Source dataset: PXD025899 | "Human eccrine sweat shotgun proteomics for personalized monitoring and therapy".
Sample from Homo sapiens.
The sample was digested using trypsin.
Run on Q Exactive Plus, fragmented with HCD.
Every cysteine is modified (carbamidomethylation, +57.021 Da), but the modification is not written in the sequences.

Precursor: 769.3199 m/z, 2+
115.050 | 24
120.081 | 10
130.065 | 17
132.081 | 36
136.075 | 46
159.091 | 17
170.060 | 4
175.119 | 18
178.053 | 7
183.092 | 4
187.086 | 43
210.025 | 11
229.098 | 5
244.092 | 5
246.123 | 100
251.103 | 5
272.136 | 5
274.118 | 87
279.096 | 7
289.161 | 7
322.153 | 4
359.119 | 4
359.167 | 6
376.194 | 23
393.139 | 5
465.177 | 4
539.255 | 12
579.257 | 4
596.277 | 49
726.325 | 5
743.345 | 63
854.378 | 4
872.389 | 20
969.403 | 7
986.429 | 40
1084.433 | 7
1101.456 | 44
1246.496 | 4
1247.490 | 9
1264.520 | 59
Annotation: 120.081: immonium F, 136.075: immonium Y, 159.091: immonium W, 175.119: y1, 244.092: internal NE, 246.123: a2, 251.103: internal YS, 272.136: y2-NH3, 274.118: b2, 279.096: internal YD, 289.161: y2, 359.119: internal DNE, 359.167: y3-NH3, 376.194: y3, 393.139: internal YDN, 465.177: internal WYD, 539.255: y4, 596.277: y5, 726.325: y6-NH3, 743.345: y6, 854.378: y7-H2O, 872.389: y7, 969.403: y8-NH3, 986.429: y8, 1084.433: y9-NH3, 1101.456: y9, 1247.490: y10-NH3, 1264.520: y10
Potential peptides:
  SWYDNEFGYSNR [firm, 99%]
Mods: none
Formula: C69H88N18O23
Intensity explained: 80%
Backbone bonds with an ion: 10 of 11
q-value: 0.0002
Protein: Glyceraldehyde-3-phosphate dehydrogenase (GAPDH, P04406)
Residues: 312-323
Measured neutral mass: 1536.625 Da
Termini: one end was not made by the enzyme
Stretches of unproven order: S1-W2